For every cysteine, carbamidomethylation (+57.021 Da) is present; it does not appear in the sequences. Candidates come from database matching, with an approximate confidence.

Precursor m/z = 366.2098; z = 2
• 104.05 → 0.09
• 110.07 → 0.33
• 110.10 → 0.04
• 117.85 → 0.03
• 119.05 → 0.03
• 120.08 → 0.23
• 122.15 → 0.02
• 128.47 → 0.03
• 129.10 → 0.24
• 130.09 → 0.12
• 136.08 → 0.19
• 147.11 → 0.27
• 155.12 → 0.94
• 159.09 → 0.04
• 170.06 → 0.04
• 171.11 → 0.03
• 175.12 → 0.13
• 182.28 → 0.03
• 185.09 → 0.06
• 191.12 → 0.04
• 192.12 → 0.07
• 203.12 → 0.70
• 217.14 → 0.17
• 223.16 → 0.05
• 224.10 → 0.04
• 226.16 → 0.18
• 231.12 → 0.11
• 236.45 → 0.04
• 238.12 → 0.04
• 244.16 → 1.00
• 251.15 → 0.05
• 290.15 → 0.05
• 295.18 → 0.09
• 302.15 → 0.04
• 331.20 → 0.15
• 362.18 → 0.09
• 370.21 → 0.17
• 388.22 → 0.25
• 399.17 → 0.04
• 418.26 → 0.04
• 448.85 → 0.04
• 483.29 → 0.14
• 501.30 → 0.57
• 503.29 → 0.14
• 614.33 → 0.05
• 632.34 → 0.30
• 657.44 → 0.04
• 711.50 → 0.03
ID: VMIGSPK, very strong, 99%
Elemental formula: C32H58N8O9S
Calculated mass: 730.4047 Da
Intensity explained: 59%
Peak identities:
mz,ion
147.11,y(1)
244.16,y(2)
331.20,y(3)
388.22,y(4)
501.30,y(5)
632.34,y(6)
231.12,b(2)
129.10,y(1)-H2O
130.09,y(1)-NH3
226.16,y(2)-H2O
370.21,y(4)-H2O
483.29,y(5)-H2O
614.33,y(6)-H2O
203.12,a(2)
171.11,IG internal
185.09,SP internal
302.15,MIG internal
104.05,immonium M

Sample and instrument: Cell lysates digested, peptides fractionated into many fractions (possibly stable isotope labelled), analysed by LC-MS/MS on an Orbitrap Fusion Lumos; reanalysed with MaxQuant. Experimental condition: material: cells. Proteolysis was carried out with trypsin. Instrument | Orbitrap Fusion Lumos.